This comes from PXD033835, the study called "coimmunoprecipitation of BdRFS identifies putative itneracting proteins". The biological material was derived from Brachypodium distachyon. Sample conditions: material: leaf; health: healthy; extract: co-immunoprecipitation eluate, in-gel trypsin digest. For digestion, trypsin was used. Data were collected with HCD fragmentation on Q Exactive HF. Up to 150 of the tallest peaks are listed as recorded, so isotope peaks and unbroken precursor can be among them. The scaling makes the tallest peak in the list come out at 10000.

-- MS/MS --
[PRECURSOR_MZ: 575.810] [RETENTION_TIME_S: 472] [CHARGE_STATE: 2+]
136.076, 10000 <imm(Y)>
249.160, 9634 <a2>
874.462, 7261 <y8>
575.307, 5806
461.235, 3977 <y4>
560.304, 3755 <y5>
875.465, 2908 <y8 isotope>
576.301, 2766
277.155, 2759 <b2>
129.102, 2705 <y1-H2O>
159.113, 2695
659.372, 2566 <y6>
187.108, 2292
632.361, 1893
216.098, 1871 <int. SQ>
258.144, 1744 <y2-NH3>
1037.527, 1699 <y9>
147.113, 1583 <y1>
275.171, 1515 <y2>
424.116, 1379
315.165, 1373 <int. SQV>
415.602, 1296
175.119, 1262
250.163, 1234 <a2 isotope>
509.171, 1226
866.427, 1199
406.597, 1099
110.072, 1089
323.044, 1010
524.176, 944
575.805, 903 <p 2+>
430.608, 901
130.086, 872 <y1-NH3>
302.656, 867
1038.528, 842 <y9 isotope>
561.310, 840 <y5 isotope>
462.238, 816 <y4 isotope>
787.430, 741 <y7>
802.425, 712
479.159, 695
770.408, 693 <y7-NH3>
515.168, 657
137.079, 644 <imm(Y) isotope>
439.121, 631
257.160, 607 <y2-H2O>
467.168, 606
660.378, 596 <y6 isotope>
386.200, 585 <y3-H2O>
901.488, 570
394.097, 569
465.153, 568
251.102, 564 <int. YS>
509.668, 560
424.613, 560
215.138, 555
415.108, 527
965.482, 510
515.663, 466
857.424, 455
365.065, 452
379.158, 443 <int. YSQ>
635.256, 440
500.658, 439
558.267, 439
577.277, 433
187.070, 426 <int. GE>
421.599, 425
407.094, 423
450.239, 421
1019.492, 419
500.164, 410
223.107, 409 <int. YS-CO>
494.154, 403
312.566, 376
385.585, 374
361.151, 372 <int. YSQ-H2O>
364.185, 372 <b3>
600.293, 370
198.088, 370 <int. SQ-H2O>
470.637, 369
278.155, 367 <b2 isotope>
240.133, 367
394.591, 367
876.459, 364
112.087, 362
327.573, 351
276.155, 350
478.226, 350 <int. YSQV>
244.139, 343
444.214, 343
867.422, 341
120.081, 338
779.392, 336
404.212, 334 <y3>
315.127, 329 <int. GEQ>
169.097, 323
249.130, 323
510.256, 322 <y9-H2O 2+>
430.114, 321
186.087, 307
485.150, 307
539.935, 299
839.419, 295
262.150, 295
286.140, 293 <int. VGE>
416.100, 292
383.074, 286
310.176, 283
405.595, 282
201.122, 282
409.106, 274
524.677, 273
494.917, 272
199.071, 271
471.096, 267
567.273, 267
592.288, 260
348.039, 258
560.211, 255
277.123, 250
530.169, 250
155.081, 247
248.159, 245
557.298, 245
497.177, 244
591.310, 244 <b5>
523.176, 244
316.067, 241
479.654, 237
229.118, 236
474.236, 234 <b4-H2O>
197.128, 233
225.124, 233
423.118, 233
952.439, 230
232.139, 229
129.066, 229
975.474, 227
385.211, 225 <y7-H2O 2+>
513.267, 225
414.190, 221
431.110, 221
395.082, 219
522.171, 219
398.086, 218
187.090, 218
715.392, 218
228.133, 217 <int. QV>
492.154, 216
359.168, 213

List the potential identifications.
IYSQVVGEQK
Certainty: 0.99
Could also be: nothing close

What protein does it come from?
SNU114 homolog (LOC100834476, I1GXF6), residues 402 to 411.

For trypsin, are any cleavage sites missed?
Zero missed sites.